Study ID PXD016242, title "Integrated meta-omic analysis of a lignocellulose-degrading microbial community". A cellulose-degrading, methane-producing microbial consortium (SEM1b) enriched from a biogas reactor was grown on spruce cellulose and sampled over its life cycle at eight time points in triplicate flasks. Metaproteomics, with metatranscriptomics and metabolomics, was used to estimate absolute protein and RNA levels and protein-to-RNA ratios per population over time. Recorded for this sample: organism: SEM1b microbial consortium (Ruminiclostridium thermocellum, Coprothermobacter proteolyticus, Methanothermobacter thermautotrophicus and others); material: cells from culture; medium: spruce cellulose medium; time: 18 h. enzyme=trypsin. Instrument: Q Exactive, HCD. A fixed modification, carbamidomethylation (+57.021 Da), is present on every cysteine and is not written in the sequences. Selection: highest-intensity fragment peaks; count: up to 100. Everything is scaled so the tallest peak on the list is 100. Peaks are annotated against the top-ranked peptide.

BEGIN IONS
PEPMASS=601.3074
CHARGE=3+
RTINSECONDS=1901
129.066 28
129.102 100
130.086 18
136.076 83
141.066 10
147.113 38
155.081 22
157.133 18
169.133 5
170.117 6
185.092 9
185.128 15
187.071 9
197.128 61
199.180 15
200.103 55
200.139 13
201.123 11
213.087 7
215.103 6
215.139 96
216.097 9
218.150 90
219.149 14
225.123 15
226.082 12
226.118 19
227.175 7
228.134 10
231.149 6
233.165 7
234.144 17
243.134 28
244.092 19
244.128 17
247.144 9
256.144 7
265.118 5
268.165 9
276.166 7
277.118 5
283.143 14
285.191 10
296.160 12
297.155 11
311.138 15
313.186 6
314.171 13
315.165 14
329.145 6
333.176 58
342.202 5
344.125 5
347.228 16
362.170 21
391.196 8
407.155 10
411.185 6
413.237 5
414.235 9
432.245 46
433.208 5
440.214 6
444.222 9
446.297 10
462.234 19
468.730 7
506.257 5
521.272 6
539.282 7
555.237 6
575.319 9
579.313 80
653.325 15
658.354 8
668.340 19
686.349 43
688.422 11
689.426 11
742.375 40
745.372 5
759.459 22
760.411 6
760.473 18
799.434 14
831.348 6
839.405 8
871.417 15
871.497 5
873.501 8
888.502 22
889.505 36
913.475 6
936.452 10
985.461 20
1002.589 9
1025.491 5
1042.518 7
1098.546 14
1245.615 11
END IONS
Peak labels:
129.102  y_1-H2O
215.139  a_2
218.150  y_2
136.076  imm. Y
579.313  y_5
333.176  y_3
432.245  y_4
686.349  b_6-H2O
742.375  y_6
147.113  y_1
243.134  b_2
362.170  int. FVD
985.461  y_8
244.092  int. NE
462.234  int. ADKF
130.086  y_1-NH3
157.133  int. LA-CO
244.128  int. DK
871.417  y_7
225.123  b_2-H2O
185.128  int. LA
311.138  int. YF
315.165  y_3-H2O
283.143  int. YF-CO
799.434  b_7-H2O
219.149  int. FV-CO
1098.546  y_9
200.139  y_2-H2O
314.171  b_3
296.160  b_3-H2O
226.082  int. NE-H2O
201.123  y_2-NH3
1245.615  y_10
407.155  int. NEY
228.134  int. IN
216.097  int. NE-CO
247.144  int. FV
414.235  y_4-H2O
187.071  int. AD
391.196  int. DKF
539.282  b_5-H2O
1042.518  b_9-H2O
913.475  b_8-H2O
411.185  b_4-H2O
215.103  int. VD
433.208  int. FVDA
Candidate: ELADKFINEYFVDAK
Chance of being right: 0.99
Alternative assignments: none found
Calculated monoisotopic mass: 1800.8934 Da
Error: +3.9 ppm
Bond coverage: 12 of 14
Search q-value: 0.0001
From protein: Cysteine--tRNA ligase (cysS, A3DH43)
Measured neutral mass: 1800.900 Da
Residues whose order the peaks leave open: E1-L2, D4-K5